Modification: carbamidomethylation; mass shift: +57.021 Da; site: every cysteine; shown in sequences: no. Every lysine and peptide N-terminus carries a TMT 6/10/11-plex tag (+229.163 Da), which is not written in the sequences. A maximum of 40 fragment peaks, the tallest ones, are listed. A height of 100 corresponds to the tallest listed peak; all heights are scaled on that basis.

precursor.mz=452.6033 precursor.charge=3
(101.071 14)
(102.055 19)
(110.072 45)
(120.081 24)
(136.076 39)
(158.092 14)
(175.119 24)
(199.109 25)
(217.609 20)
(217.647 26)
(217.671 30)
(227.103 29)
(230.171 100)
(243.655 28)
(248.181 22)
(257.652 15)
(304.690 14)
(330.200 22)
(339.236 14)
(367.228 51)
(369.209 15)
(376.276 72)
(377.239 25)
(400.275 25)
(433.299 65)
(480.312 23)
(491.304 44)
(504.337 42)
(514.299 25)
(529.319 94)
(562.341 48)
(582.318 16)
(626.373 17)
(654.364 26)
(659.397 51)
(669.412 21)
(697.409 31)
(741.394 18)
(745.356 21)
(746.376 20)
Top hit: AVEPAPEGK
Confidence: 99%
Modifications: only the fixed ones; Theoretical neutral mass: 1354.7862 Da; Mass error: +1.4 ppm; Bonds covered: 7 of 8; Precursor neutral mass: 1354.788 Da
Peak assignments:
230.171  tag ion
529.319  b3+
376.276  y1+
433.299  y2+
659.397  y4+
562.341  y3+
697.409  b5+
400.275  b2+
330.200  y4++
669.412  a5+
102.055  imm(E)
626.373  b4+

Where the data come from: Sample: Rattus norvegicus. Conditions of this sample: material: adenohypophysis; multiplexed conditions: negative control and GnRH (gonadorelin) treated. Protease for the digest: trypsin. Fragmentation was carried out by HCD, with Q Exactive HF as the instrument.